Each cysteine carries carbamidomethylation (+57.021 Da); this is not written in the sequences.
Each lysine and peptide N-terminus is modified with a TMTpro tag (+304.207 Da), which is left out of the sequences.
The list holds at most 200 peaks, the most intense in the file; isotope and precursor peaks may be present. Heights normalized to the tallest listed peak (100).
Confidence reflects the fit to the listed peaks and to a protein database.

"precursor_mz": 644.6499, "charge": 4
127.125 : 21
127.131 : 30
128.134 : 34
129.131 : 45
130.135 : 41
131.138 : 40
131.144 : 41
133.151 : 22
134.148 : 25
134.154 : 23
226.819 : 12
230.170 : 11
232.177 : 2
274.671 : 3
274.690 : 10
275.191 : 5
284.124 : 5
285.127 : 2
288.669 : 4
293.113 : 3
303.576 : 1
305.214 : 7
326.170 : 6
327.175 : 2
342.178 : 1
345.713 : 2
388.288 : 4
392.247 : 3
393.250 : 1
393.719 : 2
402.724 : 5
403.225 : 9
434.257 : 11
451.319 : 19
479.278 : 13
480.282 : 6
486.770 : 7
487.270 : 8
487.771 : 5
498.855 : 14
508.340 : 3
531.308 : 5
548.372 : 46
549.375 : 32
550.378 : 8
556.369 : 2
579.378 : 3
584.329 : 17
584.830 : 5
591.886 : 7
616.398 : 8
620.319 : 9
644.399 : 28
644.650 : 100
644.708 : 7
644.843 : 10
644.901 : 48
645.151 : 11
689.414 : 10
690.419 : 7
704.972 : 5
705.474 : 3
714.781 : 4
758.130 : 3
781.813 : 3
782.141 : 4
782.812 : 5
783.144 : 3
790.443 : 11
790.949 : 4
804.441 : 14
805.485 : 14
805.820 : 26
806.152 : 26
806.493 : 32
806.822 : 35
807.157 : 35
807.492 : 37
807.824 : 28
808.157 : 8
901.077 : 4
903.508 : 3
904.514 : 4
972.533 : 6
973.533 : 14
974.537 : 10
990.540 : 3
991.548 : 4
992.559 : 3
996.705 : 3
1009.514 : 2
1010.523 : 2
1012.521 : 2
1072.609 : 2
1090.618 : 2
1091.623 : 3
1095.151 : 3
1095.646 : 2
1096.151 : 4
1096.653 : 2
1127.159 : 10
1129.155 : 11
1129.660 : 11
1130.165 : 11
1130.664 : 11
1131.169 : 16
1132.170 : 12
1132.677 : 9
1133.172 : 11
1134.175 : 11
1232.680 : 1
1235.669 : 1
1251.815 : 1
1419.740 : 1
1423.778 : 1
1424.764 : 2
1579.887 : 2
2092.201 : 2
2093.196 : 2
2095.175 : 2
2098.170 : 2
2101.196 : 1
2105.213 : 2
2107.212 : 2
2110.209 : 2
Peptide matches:
- EADKDIIADLKK | 0.99
Mods: only the fixed ones
Chemical formula: C91[13C]28H203N19[15N]8O33
Calculated monoisotopic mass: 2574.5739 Da
Error: -1.3 ppm
Intensity explained: 44%
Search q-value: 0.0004
Protein: Isoleucine--tRNA ligase (ileS, Q6MKX0)
Residues: 376-387
Measured neutral mass: 2574.570 Da
Order taken from the database: A2-D3, K4-D5, L10-K11
Interpreted peaks: 451.32: y1; 996.71: y3; 498.86: y3^2+; 556.37: y4^2+; 591.89: y5^2+; 704.97: y7^2+; 714.78: y11^3+; 434.26: b1; 620.32: b3; 584.33: b5^2+; 1579.89: b9; 790.44: b9^2+; 644.65: precursor^4+; 305.21: intact tag; 127.13: reporter ion; 127.13: reporter ion; 128.13: reporter ion; 129.13: reporter ion; 130.14: reporter ion; 131.14: reporter ion; 131.14: reporter ion; 133.15: reporter ion; 134.15: reporter ion; 134.15: reporter ion; 584.83: b5^2+ isotope; 644.90: precursor^4+ isotope; 645.15: precursor^4+ 2nd isotope; 705.47: y7^2+ isotope; 790.95: b9^2+ isotope
Probable second peptide in the scan: SSPLDVSVYEPK [z=3] - 479.28: b2; 548.37: y2; 689.41: b4; 804.44: b5; 903.51: b6; 990.54: b7

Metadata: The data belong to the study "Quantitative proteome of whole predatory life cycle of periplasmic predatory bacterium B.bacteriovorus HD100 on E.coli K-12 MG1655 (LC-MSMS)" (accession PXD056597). Sample organism: Bdellovibrio bacteriovorus HD100. The sample: strain: HD100 and K-12 MG1655; material: cell pellet; genotype: wild type; medium: Ca/HEPES buffer. Enzymatic digestion was performed using trypsin. Note that the instrument was Orbitrap Fusion Lumos.